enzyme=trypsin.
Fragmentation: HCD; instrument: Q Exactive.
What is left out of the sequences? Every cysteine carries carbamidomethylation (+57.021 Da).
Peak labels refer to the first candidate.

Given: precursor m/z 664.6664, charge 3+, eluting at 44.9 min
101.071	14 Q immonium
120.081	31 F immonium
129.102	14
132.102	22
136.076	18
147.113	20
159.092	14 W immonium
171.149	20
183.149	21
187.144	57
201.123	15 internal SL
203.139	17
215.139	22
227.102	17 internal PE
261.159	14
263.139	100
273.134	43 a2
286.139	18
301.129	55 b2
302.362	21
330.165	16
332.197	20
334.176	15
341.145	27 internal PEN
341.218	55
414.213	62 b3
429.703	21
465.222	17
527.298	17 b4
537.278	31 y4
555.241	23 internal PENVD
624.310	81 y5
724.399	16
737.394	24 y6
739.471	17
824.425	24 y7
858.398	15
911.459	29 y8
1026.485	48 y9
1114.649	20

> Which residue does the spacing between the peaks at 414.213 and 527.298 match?
Spacing 113.085 -> leucine or isoleucine (L/I), residue mass 113.084.

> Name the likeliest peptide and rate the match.
NWILPENVDSSLSSQFR - 0.99